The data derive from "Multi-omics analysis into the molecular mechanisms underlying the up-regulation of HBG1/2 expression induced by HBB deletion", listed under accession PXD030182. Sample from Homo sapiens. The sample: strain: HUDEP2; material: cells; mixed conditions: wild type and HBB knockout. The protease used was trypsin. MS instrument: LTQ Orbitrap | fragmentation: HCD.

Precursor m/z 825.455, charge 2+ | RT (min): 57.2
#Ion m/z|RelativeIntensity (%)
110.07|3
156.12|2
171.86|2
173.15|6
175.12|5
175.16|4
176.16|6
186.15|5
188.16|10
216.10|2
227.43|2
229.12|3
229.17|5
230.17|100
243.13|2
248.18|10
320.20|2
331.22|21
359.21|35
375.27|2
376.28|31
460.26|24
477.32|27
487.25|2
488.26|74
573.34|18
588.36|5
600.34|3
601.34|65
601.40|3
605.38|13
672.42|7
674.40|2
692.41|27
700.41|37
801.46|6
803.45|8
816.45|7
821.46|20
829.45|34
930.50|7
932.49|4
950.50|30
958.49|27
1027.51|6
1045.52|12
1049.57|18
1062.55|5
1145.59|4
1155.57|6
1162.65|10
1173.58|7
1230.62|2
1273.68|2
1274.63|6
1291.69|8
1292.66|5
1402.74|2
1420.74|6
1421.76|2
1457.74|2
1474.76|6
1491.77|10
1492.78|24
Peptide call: (tmt)-EELVEESQTK(tmt)
Reliability: 0.99
Bond coverage: 9 of 9; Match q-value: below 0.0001; Source protein: Pseudouridine-5'-phosphatase (PUDP, Q08623); Position in protein: 72-81; Measured neutral mass: 1648.895 Da; Order not fixed by the main ion series: none
Ion assignments:
* 216.10 = SQ internal
* 229.12 = VE internal
* 230.17 = intact tag
* 243.13 = EL internal
* 331.22 = a1
* 359.21 = b1
* 376.28 = y1
* 460.26 = a2
* 477.32 = y2
* 488.26 = b2
* 573.34 = a3
* 588.36 = y3-NH3
* 601.34 = b3
* 605.38 = y3
* 672.42 = a4
* 674.40 = y4-H2O
* 692.41 = y4
* 700.41 = b4
* 801.46 = a5
* 803.45 = y5-H2O
* 816.45 = parent-H2O^2+
* 821.46 = y5
* 829.45 = b5
* 930.50 = a6
* 932.49 = y6-H2O
* 950.50 = y6
* 958.49 = b6
* 1027.51 = b7-H2O
* 1045.52 = b7
* 1049.57 = y7
* 1145.59 = a8
* 1155.57 = b8-H2O
* 1162.65 = y8
* 1173.58 = b8
* 1273.68 = y9-H2O
* 1274.63 = b9
* 1291.69 = y9